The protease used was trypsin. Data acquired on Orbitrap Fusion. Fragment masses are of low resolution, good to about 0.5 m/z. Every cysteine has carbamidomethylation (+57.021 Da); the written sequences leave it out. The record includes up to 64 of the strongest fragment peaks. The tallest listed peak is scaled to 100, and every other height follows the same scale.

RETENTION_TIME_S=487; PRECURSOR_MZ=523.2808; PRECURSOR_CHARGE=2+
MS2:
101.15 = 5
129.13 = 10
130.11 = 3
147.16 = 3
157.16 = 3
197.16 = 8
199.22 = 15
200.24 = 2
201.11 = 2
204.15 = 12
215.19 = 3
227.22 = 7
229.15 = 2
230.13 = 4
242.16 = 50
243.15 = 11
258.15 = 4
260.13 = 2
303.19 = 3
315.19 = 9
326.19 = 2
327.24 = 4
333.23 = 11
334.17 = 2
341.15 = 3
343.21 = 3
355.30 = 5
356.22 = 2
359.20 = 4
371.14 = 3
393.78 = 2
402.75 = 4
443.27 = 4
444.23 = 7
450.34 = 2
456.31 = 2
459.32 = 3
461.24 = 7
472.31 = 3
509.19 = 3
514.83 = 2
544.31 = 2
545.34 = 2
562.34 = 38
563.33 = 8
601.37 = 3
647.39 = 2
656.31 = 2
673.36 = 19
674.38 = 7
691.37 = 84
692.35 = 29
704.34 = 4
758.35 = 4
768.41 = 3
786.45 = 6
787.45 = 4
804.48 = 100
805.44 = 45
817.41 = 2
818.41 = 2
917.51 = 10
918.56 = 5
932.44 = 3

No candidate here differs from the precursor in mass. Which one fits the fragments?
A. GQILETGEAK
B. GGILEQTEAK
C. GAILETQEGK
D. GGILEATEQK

It is C, GAILETQEGK.

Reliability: 99%
Explained peaks:
147.16,y1
204.15,y2
333.23,y3
461.24,y4
562.34,y5
691.37,y6
804.48,y7
402.75,y7++
917.51,y8
459.32,y8++
129.13,b2
242.16,b3
355.30,b4
315.19,y3-H2O
443.27,y4-H2O
444.23,y4-NH3
544.31,y5-H2O
673.36,y6-H2O
786.45,y7-H2O
101.15,a2
327.24,a4
456.31,a5
563.33,y5 M+1
692.35,y6 M+1
805.44,y7 M+1
918.56,y8 M+1